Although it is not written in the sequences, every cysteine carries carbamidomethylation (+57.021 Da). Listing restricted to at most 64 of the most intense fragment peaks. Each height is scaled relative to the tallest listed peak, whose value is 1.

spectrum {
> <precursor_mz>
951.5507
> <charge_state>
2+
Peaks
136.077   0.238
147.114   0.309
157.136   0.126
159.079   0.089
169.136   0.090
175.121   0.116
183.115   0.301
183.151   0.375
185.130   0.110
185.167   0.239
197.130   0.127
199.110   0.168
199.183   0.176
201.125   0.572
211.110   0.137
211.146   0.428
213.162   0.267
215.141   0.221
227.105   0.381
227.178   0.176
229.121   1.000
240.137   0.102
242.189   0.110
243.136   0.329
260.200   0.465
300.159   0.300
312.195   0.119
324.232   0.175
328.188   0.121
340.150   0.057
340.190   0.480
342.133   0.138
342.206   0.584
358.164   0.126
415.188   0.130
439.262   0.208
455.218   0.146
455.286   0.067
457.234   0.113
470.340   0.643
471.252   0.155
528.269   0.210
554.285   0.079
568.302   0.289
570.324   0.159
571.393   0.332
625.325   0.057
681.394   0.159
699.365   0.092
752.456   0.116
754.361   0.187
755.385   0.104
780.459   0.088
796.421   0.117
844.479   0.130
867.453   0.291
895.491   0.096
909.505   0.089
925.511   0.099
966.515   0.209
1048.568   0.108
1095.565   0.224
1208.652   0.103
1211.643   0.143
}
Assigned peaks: -
Call: unassigned

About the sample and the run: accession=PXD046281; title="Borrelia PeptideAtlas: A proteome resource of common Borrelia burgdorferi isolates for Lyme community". The sample was taken from Borreliella burgdorferi. Recorded for this sample: strain: B31; time: stationary phase; method: Q Exactive.